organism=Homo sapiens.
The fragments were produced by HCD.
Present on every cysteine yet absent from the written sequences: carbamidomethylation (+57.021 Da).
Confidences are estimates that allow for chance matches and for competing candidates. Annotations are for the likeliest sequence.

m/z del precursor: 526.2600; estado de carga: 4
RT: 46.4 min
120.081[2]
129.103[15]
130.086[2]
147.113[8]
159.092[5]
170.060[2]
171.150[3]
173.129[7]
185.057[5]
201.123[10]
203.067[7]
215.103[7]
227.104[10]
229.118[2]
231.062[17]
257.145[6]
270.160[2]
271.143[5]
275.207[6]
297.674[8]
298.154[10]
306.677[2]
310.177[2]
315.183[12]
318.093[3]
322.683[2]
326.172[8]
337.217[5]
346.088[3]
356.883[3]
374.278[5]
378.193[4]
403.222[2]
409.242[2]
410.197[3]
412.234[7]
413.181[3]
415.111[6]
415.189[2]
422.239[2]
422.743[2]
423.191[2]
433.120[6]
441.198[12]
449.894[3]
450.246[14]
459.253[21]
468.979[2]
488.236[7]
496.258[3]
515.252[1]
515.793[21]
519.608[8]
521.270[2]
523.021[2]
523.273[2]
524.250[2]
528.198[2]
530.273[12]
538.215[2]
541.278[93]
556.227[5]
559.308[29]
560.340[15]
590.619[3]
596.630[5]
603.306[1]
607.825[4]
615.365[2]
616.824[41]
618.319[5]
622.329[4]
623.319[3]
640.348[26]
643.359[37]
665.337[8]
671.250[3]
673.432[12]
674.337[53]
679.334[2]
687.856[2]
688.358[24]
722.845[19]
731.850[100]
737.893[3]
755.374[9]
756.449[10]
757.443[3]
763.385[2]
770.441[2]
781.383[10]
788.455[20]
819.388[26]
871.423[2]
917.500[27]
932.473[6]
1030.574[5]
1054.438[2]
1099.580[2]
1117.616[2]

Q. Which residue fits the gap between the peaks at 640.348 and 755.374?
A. The difference is 115.026, which corresponds to aspartate (D), residue mass 115.027.

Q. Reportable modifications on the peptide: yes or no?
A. Negative.

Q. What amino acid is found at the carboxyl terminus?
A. Residue: lysine (K).

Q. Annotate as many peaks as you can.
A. [(147.113, "y1 +K"), (275.207, "y2 +K"), (374.278, "y3 +V"), (560.340, "y5 +GE"), (673.432, "y6 +L"), (337.217, "y6 2+"), (788.455, "y7 +D"), (917.500, "y8 +E"), (459.253, "y8 2+"), (1030.574, "y9 +I"), (515.793, "y9 2+"), (1117.616, "y10 +S"), (559.308, "y10 2+"), (616.824, "y11 2+ +D"), (674.337, "y12 2+ +D"), (449.894, "y12 3+"), (731.850, "y13 2+ +D"), (488.236, "y13 3+"), (781.383, "y14 2+ +V"), (596.630, "y16 3+ +PE"), (315.183, "b2 +KW"), (412.234, "b3 +P"), (541.278, "b4 +E"), (271.143, "b4 2+"), (640.348, "b5 +V"), (755.374, "b6 +D"), (378.193, "b6 2+"), (129.103, "y1-H2O"), (130.086, "y1-NH3"), (770.441, "y7-H2O"), (450.246, "y8-H2O 2+"), (607.825, "y11-H2O 2+"), (665.337, "y12-H2O 2+"), (722.845, "y13-H2O 2+"), (298.154, "b2-NH3"), (523.273, "b4-H2O"), (524.250, "b4-NH3"), (622.329, "b5-H2O"), (623.319, "b5-NH3"), (1054.438, "b9-H2O"), (173.129, "SI-CO internal"), (185.057, "DS-H2O internal"), (201.123, "SI internal"), (203.067, "DS internal"), (215.103, "VD internal"), (227.104, "PE internal"), (229.118, "EV internal"), (231.062, "DD internal"), (318.093, "DDS internal"), (326.172, "PEV internal"), (346.088, "DDD internal"), (413.181, "WPE internal"), (433.120, "DDDS internal"), (441.198, "PEVD internal"), (556.227, "PEVDD internal"), (671.250, "PEVDDD internal"), (159.092, "imm W")]

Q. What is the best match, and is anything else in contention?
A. {"KWPEVDDDSIEDLGEVKK": "90%"}

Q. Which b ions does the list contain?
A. b2, b3, b4, b5 and b6.